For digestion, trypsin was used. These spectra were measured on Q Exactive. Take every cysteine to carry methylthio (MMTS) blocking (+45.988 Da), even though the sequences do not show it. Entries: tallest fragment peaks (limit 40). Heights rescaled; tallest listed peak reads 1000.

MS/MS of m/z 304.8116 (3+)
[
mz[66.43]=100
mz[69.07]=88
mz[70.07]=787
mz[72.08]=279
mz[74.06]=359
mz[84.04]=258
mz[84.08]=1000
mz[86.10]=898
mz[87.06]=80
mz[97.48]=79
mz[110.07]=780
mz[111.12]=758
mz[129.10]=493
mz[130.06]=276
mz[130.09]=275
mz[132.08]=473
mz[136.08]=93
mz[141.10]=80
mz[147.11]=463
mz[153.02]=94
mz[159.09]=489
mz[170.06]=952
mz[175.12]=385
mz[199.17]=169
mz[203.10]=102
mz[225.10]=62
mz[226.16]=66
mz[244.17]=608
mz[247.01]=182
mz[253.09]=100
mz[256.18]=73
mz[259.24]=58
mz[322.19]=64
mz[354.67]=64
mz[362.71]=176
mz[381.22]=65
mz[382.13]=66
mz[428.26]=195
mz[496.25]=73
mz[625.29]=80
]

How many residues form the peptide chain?
7 residues.

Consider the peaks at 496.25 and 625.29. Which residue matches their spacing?
Difference 129.04, in line with glutamate (E) (residue mass 129.04).

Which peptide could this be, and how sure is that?
WTEDHPK [high, 99%]

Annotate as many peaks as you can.
147.11 [y1] | 74.06 [y1++] | 244.17 [y2] | 381.22 [y3] | 496.25 [y4] | 625.29 [y5] | 129.10 [y1-H2O] | 130.09 [y1-NH3] | 226.16 [y2-H2O] | 354.67 [y6-H2O++] | 382.13 [EDH internal] | 70.07 [immonium P] | 84.04 [immonium E-H2O] | 84.08 [immonium K-NH3] | 110.07 [immonium H] | 159.09 [immonium W]

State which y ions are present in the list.
y1, y2, y3, y4 and y5.

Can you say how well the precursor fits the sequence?
Theoretical m/z = 304.8119, thus error = -0.8 ppm.

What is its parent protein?
GPI-anchor transamidase (GPI8, P49018), residues 132 to 138.